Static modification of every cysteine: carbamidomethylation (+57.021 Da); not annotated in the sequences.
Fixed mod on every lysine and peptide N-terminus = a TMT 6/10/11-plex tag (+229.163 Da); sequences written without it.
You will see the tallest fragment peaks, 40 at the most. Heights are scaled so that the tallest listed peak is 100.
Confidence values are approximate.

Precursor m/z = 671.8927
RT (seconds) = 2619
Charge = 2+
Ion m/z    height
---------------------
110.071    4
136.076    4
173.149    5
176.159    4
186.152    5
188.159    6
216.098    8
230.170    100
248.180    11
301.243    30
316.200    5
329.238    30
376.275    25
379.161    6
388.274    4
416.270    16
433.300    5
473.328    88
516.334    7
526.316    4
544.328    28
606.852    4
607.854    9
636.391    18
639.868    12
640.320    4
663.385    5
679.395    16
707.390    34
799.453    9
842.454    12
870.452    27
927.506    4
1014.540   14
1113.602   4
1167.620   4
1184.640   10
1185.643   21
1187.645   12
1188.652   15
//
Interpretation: VSQYYPK (prob. 99%)
Modified residues: only the fixed ones | Elemental formula: C58[13C]8H101N11[15N]2O16 | Calculated monoisotopic mass: 1341.7698 Da | Mass error: +0.8 ppm | Intensity explained: 78% | Cleavages seen: 6 of 6 | Neutral mass: 1341.771 Da | Cleavage: one end was not made by the enzyme
Fragment ions: Y immonium 136.076, int SQ 216.098, whole tag 230.170, a1 301.243, b1 329.238, y1 376.275, int SQY 379.161, a2 388.274, b2 416.270, y2 473.328, a3 516.334, b3-H2O 526.316, b3 544.328, y3 636.391, precursor-NH3++ 663.385, a4 679.395, b4 707.390, y4 799.453, a5 842.454, b5 870.452, y5 927.506, y6 1014.540

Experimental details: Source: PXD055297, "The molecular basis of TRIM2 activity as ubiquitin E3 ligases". The study's record names Homo sapiens and Mus musculus. Sample details: method: TMT isobaric labelling, high pH reversed-phase fractionation, nanoLC-MS/MS DDA; fraction: fraction 3. Proteins were subjected to digestion with trypsin. The spectra were recorded with HCD fragmentation.